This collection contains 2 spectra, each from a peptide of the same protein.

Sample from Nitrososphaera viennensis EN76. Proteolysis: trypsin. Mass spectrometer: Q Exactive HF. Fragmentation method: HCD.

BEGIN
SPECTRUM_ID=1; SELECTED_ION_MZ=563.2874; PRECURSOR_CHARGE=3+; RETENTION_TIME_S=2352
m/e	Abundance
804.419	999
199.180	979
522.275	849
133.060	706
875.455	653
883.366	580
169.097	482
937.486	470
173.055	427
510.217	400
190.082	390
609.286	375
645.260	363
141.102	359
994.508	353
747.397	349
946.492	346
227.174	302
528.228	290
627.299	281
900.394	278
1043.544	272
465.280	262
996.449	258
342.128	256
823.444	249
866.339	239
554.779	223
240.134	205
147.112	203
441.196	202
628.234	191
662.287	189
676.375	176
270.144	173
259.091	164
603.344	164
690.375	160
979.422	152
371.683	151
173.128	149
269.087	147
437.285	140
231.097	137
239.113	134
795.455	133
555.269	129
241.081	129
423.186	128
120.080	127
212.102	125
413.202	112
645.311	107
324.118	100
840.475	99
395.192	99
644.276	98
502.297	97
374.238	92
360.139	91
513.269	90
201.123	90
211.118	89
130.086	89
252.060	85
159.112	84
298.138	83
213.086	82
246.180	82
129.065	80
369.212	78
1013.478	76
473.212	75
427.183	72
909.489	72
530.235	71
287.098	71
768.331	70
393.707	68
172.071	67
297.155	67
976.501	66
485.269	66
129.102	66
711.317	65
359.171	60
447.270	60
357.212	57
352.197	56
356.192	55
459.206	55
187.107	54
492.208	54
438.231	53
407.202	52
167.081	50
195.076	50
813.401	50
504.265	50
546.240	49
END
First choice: EETVSVPAAGGSTQQVK
Confidence: 99%
Runners-up: n/a
Fragment ions: 129.102 y1-H2O, 130.086 y1-NH3, 147.112 y1, 231.097 a2, 240.134 internal PAA, 241.081 b2-H2O, 246.180 y2, 259.091 b2, 297.155 internal PAAG, 342.128 b3-H2O, 356.192 internal QQV, 357.212 y3-NH3, 360.139 b3, 374.238 y3, 393.707 y8-H2O(2+), 438.231 y9(2+), 441.196 b4-H2O, 459.206 b4, 485.269 y4-NH3, 502.297 y4, 513.269 y11-H2O(2+), 522.275 y11(2+), 528.228 b5-H2O, 546.240 b5, 603.344 y5, 627.299 b6-H2O, 645.311 b6, 690.375 y6, 747.397 y7, 804.419 y8, 813.401 b8, 875.455 y9, 946.492 y10, 1043.544 y11

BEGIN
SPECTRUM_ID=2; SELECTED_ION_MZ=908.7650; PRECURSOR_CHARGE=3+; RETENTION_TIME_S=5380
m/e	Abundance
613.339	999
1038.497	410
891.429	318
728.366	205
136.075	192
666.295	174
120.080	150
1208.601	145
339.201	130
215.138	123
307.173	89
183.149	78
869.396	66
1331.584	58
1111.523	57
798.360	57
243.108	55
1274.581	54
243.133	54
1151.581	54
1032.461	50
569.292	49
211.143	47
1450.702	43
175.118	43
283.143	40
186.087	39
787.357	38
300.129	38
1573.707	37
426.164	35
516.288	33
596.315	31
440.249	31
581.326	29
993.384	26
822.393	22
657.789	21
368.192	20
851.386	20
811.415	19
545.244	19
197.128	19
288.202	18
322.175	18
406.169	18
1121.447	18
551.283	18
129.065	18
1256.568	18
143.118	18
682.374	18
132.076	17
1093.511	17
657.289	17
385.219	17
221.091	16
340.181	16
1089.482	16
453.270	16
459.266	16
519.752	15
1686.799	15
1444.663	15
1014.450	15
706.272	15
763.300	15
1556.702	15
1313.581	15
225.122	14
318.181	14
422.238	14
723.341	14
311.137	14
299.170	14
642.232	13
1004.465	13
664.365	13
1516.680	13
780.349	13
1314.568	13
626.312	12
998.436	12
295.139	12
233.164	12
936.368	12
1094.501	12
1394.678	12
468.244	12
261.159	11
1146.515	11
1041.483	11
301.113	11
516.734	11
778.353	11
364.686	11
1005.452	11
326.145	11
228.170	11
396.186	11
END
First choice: EIPIQTEGGDAYGGQGLFYDPGGNLR
Confidence: 99%
Runners-up: n/a
Fragment ions: 120.080 immonium F, 136.075 immonium Y, 175.118 y1, 183.149 internal IP-CO, 186.087 internal GQ, 211.143 internal IP, 215.138 a2, 221.091 internal YG, 225.122 b2-H2O, 233.164 internal LF-CO, 243.108 internal GGQ, 243.133 b2, 261.159 internal LF, 283.143 internal FY-CO, 288.202 y2, 299.170 internal QGL, 300.129 internal GGQG, 301.113 internal GGDA, 307.173 y6(2+), 311.137 internal FY, 318.181 internal GLF, 322.175 b3-H2O, 326.145 internal PGGN, 339.201 internal PIQ, 340.181 b3, 364.686 y7(2+), 385.219 y3-NH3, 406.169 internal YGGQ, 426.164 internal FYD, 440.249 internal PIQT, 453.270 b4, 459.266 y4, 516.288 y5, 519.752 y9(2+), 569.292 internal PIQTE, 581.326 b5, 596.315 y6-NH3, 613.339 y6, 626.312 internal PIQTEG, 664.365 b6-H2O, 682.374 b6, 728.366 y7, 811.415 b7, 891.429 y8, 1038.497 y9, 1093.511 b11-H2O, 1094.501 b11-NH3, 1111.523 b11, 1151.581 y10, 1208.601 y11, 1256.568 b12-H2O, 1274.581 b12, 1450.702 y14, 1516.680 b15, 1573.707 b16, 1686.799 b17

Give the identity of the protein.
Uncharacterized protein (NVIE_028080, A0A060HKP0).

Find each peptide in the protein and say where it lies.
EIPIQTEGGDAYGGQGLFYDPGGNLR (93-118), EETVSVPAAGGSTQQVK (193-209).

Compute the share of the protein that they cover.
The coverage comes to 43 of 463 residues, or 9%.